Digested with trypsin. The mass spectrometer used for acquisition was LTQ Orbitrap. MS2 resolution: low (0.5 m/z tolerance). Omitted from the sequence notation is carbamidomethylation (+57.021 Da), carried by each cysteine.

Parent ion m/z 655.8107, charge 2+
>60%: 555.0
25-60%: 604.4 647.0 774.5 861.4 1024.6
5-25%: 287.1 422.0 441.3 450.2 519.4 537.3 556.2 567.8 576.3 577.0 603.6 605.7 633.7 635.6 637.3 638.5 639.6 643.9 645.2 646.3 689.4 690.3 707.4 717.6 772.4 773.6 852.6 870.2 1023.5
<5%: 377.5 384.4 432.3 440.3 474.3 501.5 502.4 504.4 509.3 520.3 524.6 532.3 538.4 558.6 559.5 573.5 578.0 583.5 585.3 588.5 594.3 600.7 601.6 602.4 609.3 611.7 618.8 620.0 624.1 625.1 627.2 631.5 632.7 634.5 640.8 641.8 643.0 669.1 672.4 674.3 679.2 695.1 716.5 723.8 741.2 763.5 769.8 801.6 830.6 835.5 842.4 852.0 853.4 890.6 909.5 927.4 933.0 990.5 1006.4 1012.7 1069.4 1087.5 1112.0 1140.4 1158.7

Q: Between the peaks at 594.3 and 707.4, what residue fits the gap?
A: A residue mass of 113.1, that of leucine or isoleucine (L/I), matches the observed gap of 113.1.

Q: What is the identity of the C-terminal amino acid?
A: Lysine (K)

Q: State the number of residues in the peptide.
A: A total of 12 residues.

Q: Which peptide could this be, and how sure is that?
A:
#1 TGQYSGIYGCAK[Label:13C(6)] (prob. 99%)

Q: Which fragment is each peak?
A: 287.1 b3, 384.4 y3, 441.3 y4, 450.2 b4, 519.4 b5-H2O, 537.3 b5, 538.4 b5+i, 567.8 y10-H2O^2, 576.3 b6-H2O, 577.0 y10^2, 594.3 b6, 604.4 y5, 647.0 precursor-H2O^2, 689.4 b7-H2O, 707.4 b7, 717.6 y6, 774.5 y7, 852.6 b8-H2O, 861.4 y8, 909.5 b9-H2O, 927.4 b9, 1024.6 y9, 1087.5 b10, 1158.7 b11